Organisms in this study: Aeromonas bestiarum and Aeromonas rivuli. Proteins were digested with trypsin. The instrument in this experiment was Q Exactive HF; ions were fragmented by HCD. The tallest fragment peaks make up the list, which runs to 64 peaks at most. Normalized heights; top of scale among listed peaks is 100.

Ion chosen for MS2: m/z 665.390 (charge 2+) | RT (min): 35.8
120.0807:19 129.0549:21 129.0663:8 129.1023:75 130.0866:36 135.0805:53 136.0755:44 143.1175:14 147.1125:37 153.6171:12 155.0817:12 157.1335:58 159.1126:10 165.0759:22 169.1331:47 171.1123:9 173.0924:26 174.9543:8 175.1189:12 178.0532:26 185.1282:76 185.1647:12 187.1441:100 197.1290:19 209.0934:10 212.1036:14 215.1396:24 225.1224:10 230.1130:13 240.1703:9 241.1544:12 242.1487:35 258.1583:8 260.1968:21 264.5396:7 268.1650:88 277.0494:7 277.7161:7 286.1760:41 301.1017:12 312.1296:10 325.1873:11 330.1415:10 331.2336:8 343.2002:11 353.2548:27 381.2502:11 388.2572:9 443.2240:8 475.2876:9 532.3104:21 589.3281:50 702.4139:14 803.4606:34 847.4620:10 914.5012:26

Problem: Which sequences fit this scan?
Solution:
  IATIQTIGGSGALK, probability 99%

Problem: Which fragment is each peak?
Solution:
y1 +K	147.11
y2 +L	260.20
y3 +A	331.23
y4 +G	388.26
y5 +S	475.29
y6 +G	532.31
y7 +G	589.33
y8 +I	702.41
y9 +T	803.46
b2 +IA	185.13
b3 +T	286.18
y1-18	129.10
y1-17	130.09
y8-17(2+)	343.20
y10-17	914.50
b3-18	268.17
b4-18	381.25
a2	157.13
int. GA	129.07
int. IG-28	143.12
int. AT-18	155.08
int. IG	171.11
int. AT	173.09
int. TI-28	187.14
int. TI-18	197.13
int. QT-18	212.10
int. TI	215.14
int. QT	230.11
int. IQ	242.15

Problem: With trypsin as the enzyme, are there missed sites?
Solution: No missed cleavages.